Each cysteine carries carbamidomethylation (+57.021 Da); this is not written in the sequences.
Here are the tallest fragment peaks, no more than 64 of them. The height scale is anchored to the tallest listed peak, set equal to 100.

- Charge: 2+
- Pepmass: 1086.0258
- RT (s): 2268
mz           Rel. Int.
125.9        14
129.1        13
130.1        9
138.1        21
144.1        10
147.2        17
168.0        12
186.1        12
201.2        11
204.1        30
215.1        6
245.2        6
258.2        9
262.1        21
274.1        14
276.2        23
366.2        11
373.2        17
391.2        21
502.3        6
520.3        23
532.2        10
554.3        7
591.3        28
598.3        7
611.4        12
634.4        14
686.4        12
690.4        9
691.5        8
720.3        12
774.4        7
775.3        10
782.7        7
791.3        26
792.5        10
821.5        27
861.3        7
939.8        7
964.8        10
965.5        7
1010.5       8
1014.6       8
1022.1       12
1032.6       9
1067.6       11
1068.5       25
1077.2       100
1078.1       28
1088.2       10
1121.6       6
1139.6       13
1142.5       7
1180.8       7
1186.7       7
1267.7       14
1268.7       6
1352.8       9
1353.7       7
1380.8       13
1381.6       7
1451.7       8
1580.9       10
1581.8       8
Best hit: ELSAERPLNEQIAEAEEDK - 99%
PTMs: none
Chemical formula: C90H147N25O37
Precursor mass error: -0.9 ppm
Share of listed intensity explained: 55%
Protein: Secretogranin-3 (SCG3, Q8WXD2)
Residues: 35-53
Taxon: Homo sapiens
Precursor neutral mass: 2170.037 Da
Stretches of unproven order: E1-E5, P7-N9
Annotated peaks:
129.1 y1-H2O
147.2 y1
215.1 a2
245.2 y2-NH3
262.1 y2
373.2 a4 or y3-H2O
391.2 y3
520.3 y4
591.3 y5
634.4 b11++
686.4 b6
720.3 y6
774.4 y7-NH3
791.3 y7
792.5 y7 13C
821.5 y14++
1010.5 b9
1014.6 y9-H2O
1032.6 y9
1077.2 p-H2O++
1121.6 b10-H2O
1139.6 b10
1267.7 b11
1268.7 b11 13C
1352.8 a12
1380.8 b12
1381.6 b12 13C
1451.7 b13
1580.9 b14
1581.8 b14 13C

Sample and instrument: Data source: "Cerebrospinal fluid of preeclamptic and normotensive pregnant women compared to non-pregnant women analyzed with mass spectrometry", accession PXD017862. Species of origin: Homo sapiens. Conditions of this sample: material: cerebrospinal fluid; clinical group: non-pregnant. Proteins were proteolysed with trypsin. MS2 spectra: HCD, acquired on Orbitrap Fusion Lumos. Fragment m/z values are accurate only to about 0.5.